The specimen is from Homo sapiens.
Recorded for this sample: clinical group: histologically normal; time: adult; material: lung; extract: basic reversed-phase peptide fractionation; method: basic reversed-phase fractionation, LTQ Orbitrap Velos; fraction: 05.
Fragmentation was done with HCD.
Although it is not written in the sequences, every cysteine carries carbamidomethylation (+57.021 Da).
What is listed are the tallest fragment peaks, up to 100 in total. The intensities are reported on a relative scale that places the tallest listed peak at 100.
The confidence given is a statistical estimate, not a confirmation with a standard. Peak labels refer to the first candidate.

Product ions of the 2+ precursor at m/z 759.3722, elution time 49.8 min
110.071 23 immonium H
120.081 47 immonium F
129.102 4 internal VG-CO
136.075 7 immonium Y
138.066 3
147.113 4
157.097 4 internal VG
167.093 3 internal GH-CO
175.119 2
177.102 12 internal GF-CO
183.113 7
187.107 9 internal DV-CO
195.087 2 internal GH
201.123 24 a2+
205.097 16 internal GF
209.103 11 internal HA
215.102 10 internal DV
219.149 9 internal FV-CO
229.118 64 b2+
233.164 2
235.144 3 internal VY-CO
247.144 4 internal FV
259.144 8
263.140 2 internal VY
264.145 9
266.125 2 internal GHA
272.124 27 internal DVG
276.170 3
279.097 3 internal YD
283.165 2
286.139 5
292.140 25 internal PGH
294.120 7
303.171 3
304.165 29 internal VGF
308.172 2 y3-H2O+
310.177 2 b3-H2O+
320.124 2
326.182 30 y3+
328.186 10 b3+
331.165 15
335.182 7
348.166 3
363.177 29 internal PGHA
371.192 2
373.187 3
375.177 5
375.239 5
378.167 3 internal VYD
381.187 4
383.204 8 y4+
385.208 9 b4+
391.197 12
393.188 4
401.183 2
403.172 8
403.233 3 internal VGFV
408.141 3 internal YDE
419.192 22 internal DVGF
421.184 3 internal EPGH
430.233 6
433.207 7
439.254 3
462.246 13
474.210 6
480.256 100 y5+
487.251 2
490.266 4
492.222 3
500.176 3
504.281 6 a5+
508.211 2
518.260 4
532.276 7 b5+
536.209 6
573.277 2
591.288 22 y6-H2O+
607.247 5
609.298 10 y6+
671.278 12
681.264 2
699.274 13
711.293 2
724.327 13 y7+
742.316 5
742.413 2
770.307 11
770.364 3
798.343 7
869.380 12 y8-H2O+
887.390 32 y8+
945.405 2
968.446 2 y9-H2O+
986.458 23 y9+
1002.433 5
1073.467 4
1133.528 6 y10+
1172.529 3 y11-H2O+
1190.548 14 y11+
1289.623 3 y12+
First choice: IDVGFVYDEPGHAV (0.99)
Calculated monoisotopic mass: 1516.7198 Da
Precursor error: +6.6 ppm
Intensity explained: 73%
Backbone bonds with an ion: 10 of 13
Order taken from the database: I1-D2, H12-V14